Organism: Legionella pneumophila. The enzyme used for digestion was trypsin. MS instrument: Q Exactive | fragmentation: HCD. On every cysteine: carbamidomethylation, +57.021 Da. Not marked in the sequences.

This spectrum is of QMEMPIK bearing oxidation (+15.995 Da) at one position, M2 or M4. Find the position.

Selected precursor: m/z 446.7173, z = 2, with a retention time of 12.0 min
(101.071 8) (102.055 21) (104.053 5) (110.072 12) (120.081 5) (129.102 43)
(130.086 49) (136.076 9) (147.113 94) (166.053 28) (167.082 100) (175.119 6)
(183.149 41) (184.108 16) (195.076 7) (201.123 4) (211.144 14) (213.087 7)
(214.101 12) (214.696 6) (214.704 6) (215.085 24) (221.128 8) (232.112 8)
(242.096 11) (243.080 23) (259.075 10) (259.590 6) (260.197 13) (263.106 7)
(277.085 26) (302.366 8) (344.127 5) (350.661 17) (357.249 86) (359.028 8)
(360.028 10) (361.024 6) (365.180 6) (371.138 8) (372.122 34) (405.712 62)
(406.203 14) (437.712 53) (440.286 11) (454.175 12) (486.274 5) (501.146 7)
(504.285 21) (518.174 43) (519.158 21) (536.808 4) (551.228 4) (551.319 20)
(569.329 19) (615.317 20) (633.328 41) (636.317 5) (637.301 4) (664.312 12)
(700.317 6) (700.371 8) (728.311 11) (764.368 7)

A fit to y4 at 504.285 and y5 at 633.328 is obtained with M4 and not with M2. The modification resides on M4; written in full, QMEM(+15.99)PIK.

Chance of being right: 0.99
Fragment assignments:
* 101.071 = a1
* 102.055 = imm. E
* 104.053 = imm. M
* 129.102 = y1-H2O
* 130.086 = y1-NH3
* 147.113 = y1
* 183.149 = int. PI-CO
* 211.144 = int. PI
* 232.112 = a2
* 242.096 = b2-H2O
* 243.080 = b2-NH3
* 259.075 = int. EM(+15.99)-H2O
* 260.197 = y2
* 277.085 = int. EM(+15.99)
* 357.249 = y3
* 371.138 = b3-H2O
* 372.122 = b3-NH3
* 437.712 = prec-H2O^2
* 440.286 = y4-CH4SO
* 486.274 = y4-H2O
* 504.285 = y4
* 518.174 = b4-H2O
* 519.158 = b4-NH3
* 569.329 = y5-CH4SO
* 615.317 = y5-H2O
* 633.328 = y5
* 700.371 = y6-CH4SO
* 728.311 = b6-H2O
* 764.368 = y6